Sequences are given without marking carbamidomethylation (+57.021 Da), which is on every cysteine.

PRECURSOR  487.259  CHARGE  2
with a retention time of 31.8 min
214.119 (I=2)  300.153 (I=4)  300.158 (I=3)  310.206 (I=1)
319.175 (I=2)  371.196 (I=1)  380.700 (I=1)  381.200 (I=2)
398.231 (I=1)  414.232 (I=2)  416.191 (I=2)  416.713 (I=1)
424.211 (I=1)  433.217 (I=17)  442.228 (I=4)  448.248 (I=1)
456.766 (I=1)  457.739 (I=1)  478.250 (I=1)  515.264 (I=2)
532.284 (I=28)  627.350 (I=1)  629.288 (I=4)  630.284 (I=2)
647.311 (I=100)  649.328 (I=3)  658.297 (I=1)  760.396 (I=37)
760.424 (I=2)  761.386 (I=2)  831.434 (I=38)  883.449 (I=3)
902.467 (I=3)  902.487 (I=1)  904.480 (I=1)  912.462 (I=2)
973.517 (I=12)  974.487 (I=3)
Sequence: AAALDVNSGR
Est. probability: 99%
Also possible: none found
Calculated monoisotopic mass: 972.4989 Da
Bond coverage: 7 of 9
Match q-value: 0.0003
Neutral mass: 972.503 Da
Fragment annotation: b3 (214.119); int ALD (300.158); y3 (319.175); int AALD (371.196); y7++ (380.700); a5 (414.232); y4-NH3 (416.191); y4 (433.217); b5 (442.228); prec-H2O++ (478.250); y5-NH3 (515.264); y5 (532.284); y6-NH3 (630.284); y6 (647.311); y7 (760.396); y8 (831.434); y9 (902.467)

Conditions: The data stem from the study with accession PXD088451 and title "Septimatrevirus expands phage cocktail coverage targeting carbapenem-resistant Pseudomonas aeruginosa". The sample was digested using trypsin. Data were collected on timsTOF HT.